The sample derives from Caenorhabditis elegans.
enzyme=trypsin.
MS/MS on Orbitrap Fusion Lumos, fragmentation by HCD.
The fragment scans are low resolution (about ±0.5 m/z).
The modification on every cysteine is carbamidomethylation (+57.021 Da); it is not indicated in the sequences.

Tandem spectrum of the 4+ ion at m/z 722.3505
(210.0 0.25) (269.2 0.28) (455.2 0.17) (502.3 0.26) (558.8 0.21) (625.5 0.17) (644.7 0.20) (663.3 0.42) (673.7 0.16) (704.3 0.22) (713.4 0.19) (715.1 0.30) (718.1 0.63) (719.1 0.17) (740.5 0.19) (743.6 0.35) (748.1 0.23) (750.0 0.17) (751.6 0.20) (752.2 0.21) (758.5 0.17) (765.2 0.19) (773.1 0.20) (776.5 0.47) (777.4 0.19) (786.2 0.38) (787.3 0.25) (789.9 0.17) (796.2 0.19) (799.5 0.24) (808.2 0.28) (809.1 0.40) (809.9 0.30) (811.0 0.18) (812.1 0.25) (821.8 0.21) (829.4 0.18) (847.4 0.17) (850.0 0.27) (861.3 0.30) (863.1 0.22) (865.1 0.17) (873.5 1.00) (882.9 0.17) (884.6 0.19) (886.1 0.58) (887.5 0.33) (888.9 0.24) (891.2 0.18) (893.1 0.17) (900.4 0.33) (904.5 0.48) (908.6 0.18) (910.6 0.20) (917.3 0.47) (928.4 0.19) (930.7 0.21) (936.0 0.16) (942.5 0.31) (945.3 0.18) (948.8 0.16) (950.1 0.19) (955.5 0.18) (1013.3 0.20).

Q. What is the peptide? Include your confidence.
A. HMGEMEANLEKLEEELVQINKNCK
Estimated confidence: secure, 99%
Next best: none in contention

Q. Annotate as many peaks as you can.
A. 718.1 precursor-H2O++++ | 886.1 b15++ | 904.5 y7+ | 917.3 y23+++ | 776.5 y6+ | 663.3 y5+ or y16+++ | 809.1 y13++ | 900.4 b8+ | 887.5 y7-NH3+ | 942.5 b16++ | 269.2 b2+ | 502.3 y8++ or y12+++ | 777.4 y6+ M+1 | 758.5 y6-H2O+ | 455.2 b4+

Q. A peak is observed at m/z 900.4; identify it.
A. The identity of the m/z 900.4 peak is b8+: the first 8 residues (HMGEMEAN), charge 1+.

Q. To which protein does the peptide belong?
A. V-type proton ATPase 116 kDa subunit a 3 (vha-6, G5EGP4), residues 93 to 116.

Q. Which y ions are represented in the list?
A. y6, y7, y13 and y23.